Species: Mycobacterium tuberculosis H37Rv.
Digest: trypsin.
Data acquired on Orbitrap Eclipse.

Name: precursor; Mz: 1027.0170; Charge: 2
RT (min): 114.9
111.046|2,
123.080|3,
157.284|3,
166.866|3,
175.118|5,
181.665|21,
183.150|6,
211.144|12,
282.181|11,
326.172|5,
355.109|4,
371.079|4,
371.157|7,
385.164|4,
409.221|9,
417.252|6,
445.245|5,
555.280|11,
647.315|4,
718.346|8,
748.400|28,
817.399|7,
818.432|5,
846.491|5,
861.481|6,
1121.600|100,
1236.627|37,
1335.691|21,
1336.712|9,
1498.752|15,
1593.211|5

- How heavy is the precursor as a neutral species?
  In daltons, 2052.019, from (m/z − 1.00728) × 2.

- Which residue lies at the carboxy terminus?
  Arginine, symbol R.

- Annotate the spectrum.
  175.118,y1 +R
409.221,y3 +SF
748.400,y6 +PIE
861.481,y7 +L
1121.600,y9 +PY
1236.627,y10 +D
1335.691,y11 +V
1498.752,y12 +Y
371.157,b4
555.280,b6 +LA
718.346,b7 +Y
817.399,b8 +V
183.150,PL-28 internal
211.144,PL internal
282.181,PLA internal
326.172,DPL internal
445.245,PLAY internal

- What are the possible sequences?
  GTDPLAYVDPYLPIESFR (confidence 99%)

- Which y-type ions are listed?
  y1, y3, y6, y7, y9, y10, y11 and y12.